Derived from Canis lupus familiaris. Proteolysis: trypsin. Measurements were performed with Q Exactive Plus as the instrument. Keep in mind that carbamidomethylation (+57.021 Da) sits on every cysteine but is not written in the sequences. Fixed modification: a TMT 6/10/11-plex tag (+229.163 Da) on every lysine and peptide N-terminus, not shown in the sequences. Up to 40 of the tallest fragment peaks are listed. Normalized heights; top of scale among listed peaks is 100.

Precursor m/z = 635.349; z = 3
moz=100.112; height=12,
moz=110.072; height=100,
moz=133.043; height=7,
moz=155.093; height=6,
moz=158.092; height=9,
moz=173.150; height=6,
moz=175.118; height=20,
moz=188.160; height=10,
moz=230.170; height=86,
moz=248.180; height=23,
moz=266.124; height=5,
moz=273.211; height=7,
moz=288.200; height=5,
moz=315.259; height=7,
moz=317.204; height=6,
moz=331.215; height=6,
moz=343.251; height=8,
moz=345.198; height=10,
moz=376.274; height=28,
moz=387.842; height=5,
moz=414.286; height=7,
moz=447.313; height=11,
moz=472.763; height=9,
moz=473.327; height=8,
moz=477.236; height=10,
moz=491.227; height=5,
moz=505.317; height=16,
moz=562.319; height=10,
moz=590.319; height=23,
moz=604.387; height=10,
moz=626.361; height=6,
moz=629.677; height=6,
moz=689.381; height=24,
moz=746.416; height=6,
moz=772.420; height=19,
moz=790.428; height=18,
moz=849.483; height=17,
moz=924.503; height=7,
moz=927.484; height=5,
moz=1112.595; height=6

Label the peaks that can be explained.
110.072,imm H
133.043,imm C(cam)
230.170,whole tag
266.124,int. HQ
317.204,b1
376.274,y1
477.236,b2
505.317,y2
562.319,a3
590.319,b3
604.387,y3
629.677,parent-NH3^3+
689.381,b4
772.420,b5-H2O
790.428,b5
849.483,y6
927.484,b6

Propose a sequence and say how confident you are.
SCLVTHQGSTVEK [99%]

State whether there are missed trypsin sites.
Zero.